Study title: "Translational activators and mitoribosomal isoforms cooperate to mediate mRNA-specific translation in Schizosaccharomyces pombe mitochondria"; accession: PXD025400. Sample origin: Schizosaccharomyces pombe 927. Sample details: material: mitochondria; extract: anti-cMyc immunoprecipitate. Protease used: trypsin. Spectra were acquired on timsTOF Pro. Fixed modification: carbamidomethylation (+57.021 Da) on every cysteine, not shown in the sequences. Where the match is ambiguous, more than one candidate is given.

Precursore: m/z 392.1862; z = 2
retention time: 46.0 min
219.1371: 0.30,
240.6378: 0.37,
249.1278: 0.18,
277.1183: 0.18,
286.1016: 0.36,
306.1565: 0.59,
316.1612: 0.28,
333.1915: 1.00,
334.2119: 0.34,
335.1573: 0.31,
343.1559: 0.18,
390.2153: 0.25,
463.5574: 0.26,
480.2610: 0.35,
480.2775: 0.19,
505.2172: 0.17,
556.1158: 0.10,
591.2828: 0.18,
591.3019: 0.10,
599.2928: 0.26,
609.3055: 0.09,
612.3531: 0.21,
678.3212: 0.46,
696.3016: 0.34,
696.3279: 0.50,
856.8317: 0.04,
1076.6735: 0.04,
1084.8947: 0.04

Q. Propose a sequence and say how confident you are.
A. SSEFSAR (99%)

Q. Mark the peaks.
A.
277.1183	internal-EF
286.1016	b3-H2O
316.1612	y3-NH3
333.1915	y3
480.2610	y4
591.2828	y5-H2O
609.3055	y5
678.3212	y6-H2O
696.3279	y6